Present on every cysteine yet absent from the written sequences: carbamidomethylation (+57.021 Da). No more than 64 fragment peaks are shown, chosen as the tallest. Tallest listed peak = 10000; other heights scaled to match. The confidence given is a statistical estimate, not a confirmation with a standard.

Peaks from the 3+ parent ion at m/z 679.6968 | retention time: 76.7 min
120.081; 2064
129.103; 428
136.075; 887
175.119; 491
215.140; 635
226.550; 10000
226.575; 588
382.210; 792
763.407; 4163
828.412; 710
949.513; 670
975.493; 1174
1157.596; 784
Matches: {"SDATRPVTFISVPSFVSAR": 0.90}
Modified residues: none
Molecular formula: C91H145N25O28
Cleavages seen: 4 of 18
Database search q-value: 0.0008
Source protein: trans-L-3-hydroxyproline dehydratase (FOMPIDRAFT_1163564, S8E3X0)
Location: 169-187
Neutral mass: 2036.069 Da
Order not fixed by the main ion series: S1-F9, S11-V12, P13-A18
Labelled peaks:
ion	m/z
Imm-F	120.08
y1	175.12
y7^2+	382.21
y7	763.41
y9	949.51
b9	975.49
b11-18	1157.60

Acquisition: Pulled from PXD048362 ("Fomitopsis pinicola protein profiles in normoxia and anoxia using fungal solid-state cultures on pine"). This one is from Fomitopsis pinicola. Proteins run briefly into SDS-PAGE, excised as a single band, trypsin digested; peptides analysed by LC-MS/MS on an Orbitrap (Q-Exactive HF / Exploris 480). The peptides come from proteins digested with trypsin. Data were collected on Orbitrap Exploris 480.